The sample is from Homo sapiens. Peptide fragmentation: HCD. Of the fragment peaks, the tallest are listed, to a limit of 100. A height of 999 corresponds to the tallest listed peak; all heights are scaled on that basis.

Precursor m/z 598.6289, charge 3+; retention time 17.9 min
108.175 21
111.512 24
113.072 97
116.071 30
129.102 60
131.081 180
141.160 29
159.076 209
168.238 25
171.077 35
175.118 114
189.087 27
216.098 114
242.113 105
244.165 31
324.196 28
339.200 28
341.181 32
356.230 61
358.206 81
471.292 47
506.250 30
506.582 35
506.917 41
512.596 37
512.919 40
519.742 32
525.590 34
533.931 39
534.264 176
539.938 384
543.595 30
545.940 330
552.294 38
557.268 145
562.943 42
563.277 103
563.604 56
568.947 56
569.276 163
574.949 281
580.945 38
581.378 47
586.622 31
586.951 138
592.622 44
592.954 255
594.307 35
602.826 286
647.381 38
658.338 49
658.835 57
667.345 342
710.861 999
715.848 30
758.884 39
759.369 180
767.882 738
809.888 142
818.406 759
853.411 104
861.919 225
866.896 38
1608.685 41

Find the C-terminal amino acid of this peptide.
R (arginine).

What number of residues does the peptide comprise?
16 residues in total.

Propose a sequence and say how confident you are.
ASTNSETNRGESEKKR - high

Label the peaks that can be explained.
175.118 is y1, 647.381 is y5, 324.196 is y5++, 552.294 is y9++, 602.826 is y10++, 667.345 is y11++, 710.861 is y12++, 767.882 is y13++, 818.406 is y14++, 545.940 is y14+++, 861.919 is y15++, 574.949 is y15+++, 159.076 is b2, 594.307 is y10-NH3++, 658.338 is y11-H2O++, 658.835 is y11-NH3++, 758.884 is y13-H2O++, 759.369 is y13-NH3++, 809.888 is y14-NH3++, 853.411 is y15-NH3++, 242.113 is b3-H2O, 131.081 is a2, 592.622 is p-H2O+++, 592.954 is p-NH3+++, 171.077 is internal ST-H2O, 189.087 is internal ST, 216.098 is internal TN